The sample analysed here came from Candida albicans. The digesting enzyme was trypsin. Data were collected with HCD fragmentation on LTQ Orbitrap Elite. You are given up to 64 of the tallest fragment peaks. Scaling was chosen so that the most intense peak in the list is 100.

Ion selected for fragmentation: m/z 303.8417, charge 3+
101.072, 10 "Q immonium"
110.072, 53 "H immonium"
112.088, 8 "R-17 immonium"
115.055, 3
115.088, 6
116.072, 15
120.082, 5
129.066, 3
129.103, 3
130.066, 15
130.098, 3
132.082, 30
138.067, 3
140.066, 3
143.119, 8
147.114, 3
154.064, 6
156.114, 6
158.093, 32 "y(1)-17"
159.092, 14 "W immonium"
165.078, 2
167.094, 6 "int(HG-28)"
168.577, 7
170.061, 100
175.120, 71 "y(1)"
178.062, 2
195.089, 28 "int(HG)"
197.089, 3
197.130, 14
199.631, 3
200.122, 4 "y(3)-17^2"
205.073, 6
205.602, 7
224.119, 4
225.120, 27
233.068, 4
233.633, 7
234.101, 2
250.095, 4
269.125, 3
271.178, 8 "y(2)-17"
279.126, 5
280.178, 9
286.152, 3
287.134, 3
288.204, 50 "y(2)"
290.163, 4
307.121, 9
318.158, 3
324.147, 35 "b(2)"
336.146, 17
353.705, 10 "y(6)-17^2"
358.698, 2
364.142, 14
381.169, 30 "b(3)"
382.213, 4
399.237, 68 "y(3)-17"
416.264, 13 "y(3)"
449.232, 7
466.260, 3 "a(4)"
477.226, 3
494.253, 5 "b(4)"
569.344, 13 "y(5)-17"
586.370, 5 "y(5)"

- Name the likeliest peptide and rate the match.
  WHGLQLR - 0.99